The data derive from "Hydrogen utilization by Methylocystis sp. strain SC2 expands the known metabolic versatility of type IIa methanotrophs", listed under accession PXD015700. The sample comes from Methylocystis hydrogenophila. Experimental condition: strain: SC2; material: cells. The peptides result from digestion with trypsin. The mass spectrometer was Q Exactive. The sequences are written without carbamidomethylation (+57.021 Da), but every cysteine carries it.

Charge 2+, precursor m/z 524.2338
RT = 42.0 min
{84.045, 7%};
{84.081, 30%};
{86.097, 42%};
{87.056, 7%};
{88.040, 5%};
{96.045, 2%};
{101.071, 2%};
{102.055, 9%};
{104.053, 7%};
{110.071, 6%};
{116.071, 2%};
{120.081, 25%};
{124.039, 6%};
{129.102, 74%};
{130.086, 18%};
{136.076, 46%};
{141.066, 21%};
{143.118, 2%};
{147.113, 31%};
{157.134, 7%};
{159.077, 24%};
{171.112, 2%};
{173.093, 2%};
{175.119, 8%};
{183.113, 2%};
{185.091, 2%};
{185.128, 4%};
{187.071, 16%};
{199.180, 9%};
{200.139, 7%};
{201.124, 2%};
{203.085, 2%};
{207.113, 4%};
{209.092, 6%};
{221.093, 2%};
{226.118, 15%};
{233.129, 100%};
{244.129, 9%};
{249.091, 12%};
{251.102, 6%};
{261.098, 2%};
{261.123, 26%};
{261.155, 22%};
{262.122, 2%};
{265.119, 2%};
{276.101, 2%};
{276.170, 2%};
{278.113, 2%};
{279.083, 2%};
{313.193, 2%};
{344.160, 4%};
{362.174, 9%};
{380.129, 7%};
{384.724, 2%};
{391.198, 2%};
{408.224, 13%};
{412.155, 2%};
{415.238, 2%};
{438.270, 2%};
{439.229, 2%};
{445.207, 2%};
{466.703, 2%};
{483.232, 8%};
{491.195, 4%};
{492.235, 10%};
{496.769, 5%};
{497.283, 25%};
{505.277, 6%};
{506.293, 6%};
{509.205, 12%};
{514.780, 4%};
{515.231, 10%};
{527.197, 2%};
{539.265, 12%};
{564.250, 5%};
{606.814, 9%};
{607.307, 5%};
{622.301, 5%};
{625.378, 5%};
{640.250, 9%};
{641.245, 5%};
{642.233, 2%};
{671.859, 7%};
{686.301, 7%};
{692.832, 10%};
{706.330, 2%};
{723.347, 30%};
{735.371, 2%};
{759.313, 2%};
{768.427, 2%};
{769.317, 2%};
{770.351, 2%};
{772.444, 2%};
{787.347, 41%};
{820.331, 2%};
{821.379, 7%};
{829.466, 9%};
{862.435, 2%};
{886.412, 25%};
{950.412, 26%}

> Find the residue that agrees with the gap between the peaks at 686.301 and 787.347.
Spacing 101.046 -> threonine (T), residue mass 101.048.

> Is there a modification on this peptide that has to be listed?
Yes, the peptide is modified: oxidation on M4.

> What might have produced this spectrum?
PYTM[+15.9949]MFNK (confident)

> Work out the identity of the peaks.
ion	m/z
imm. K-NH3	84.081
imm. N	87.056
imm. M	104.053
imm. F	120.081
y1-H2O	129.102
y1-NH3	130.086
imm. Y	136.076
y1	147.113
a2	233.129
y2-NH3	244.129
int TM[+15.9949]	249.091
b2	261.123
y2	261.155
int YT	265.119
int M[+15.9949]M	279.083
b3-H2O	344.160
b3	362.174
int TM[+15.9949]M	380.129
y3-NH3	391.198
y3	408.224
int YTM[+15.9949]	412.155
b4-CH4SO	445.207
y7-H2O²⁺	466.703
b4-H2O	491.195
precursor-CH4SO²⁺	492.235
b4	509.205
precursor-H2O²⁺	515.231
int TM[+15.9949]MF	527.197
y4	539.265
y5-CH4SO	622.301
b5	640.250
y5	686.301
y6-CH4SO	723.347
y6	787.347
y7-CH4SO	886.412
y7	950.412

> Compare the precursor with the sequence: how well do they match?
With a calculated m/z of 524.2355, the error comes to -3.3 ppm.